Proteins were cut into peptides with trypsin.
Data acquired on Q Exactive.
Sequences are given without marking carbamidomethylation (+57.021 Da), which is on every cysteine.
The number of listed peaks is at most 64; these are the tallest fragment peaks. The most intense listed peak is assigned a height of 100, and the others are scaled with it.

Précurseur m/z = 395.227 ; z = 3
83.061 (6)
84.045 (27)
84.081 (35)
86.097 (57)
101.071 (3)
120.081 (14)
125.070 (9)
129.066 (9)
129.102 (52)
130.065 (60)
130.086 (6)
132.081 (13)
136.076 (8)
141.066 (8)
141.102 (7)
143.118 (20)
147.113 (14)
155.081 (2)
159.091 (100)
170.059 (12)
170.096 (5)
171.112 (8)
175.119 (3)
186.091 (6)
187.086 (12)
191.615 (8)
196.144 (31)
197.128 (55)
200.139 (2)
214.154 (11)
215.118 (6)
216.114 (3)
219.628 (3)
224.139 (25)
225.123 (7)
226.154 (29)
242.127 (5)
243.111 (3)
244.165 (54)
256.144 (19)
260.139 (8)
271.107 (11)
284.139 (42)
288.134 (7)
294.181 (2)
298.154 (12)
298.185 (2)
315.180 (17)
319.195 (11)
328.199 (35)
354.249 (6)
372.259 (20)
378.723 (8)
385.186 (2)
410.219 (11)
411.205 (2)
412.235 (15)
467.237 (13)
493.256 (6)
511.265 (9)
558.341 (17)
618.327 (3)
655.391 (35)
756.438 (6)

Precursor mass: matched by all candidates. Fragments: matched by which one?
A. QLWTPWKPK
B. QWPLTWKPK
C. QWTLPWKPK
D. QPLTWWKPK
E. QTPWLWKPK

A

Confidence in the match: near certain, 99%
Fragment ions:
ion	m/z
y1	147.113
y2	244.165
y3	372.259
y4	558.341
y5	655.391
y5++	328.199
y6	756.438
y6++	378.723
y1-H2O	129.102
y1-NH3	130.086
y2-H2O	226.154
y3-H2O	354.249
b2-H2O	224.139
b2-NH3	225.123
b3-H2O	410.219
b3-NH3	411.205
b4-H2O	511.265
a1	101.071
a2	214.154
internal-WTP	385.186
internal-PWK	412.235
Imm-Q-NH3	84.045
Imm-K-NH3	84.081
Imm-L/I	86.097
Imm-W	159.091